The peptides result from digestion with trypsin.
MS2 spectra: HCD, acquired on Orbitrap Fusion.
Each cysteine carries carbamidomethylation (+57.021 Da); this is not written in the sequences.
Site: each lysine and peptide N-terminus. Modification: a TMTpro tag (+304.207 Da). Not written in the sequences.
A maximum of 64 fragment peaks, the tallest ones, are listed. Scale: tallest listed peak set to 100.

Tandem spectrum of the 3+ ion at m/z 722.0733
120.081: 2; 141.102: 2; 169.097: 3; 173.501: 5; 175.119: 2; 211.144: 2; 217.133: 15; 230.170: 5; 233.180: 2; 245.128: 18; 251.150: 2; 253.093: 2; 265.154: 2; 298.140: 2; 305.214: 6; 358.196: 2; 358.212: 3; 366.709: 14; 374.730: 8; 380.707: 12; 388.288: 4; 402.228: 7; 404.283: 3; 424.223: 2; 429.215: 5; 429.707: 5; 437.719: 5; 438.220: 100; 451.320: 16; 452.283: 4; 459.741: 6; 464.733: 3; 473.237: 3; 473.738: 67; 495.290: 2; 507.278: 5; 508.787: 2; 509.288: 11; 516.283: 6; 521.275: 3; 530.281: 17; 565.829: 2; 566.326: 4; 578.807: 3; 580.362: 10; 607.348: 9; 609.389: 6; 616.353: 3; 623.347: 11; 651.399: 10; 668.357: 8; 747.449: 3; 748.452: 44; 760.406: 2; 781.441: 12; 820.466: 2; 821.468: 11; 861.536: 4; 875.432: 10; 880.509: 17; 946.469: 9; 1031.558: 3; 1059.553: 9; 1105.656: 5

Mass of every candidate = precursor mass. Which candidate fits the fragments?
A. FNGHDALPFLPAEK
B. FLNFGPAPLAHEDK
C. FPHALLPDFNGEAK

A, peptide FNGHDALPFLPAEK. Ion matches (b and y): 19 for A, 3 for B and 3 for C.

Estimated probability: 0.99
Annotated peaks: b5++ (438.220) | b6++ (473.738) | y4 (748.452) | internal PF (245.128) | b7++ (530.281) | y1 (451.320) | internal PF-CO (217.133) | b4++ (380.707) | b3 (623.347) | b5 (875.432) | y2 (580.362) | y3 (651.399) | b6 (946.469) | b7 (1059.553) | y4++ (374.730) | intact tag (305.214) | b5-NH3++ (429.707) | y7 (1105.656) | b5-H2O++ (429.215) | b2 (566.326) | b1 (452.283) | y5 (861.536) | internal LPF (358.212) | internal PA (169.097) | a7 (1031.558) | b8++ (578.807) | b7-H2O++ (521.275) | b6-H2O++ (464.733) | internal PA-CO (141.102) | internal HD (253.093) | internal LP (211.144) | Imm-F (120.081) | b4 (760.406) | internal PAE (298.140)